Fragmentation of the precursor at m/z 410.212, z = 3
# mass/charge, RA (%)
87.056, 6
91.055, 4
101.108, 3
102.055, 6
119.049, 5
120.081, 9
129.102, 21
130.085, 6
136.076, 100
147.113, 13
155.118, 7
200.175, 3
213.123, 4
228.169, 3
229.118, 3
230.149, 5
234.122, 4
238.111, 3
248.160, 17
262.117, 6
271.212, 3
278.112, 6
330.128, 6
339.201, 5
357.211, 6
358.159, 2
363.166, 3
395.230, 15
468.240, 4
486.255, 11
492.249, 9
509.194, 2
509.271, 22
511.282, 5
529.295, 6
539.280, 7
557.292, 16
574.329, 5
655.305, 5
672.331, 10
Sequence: KVEEAYNFTK
Probability: 99%
Mods: none
Chemical formula: C56H85N13O18
Intensity explained: 90%
Backbone bonds with an ion: 8 of 9
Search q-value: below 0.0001
Matched peaks: 87.056 is immonium N, 101.108 is a1, 102.055 is immonium E, 120.081 is immonium F, 129.102 is y1-H2O, 130.085 is y1-NH3, 136.076 is immonium Y, 147.113 is y1, 200.175 is a2, 228.169 is b2, 229.118 is internal-VE, 230.149 is y2-H2O, 234.122 is internal-NF-CO, 248.160 is y2, 262.117 is internal-NF, 278.112 is internal-YN, 330.128 is internal-EEA, 339.201 is b3-H2O, 357.211 is b3, 358.159 is internal-VEE, 363.166 is internal-NFT, 395.230 is y3, 468.240 is b4-H2O, 486.255 is b4, 492.249 is y4-NH3, 509.271 is y4, 529.295 is a5, 539.280 is b5-H2O, 557.292 is b5, 655.305 is y5-NH3, 672.331 is y5

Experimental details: Sample origin: Bacillus atrophaeus ATCC 9372. Conditions of this sample: strain: ATCC 9372; material: spores; extract: SDS-PAGE single band, trypsin digest. The protease used was trypsin. Instrument | Q Exactive HF.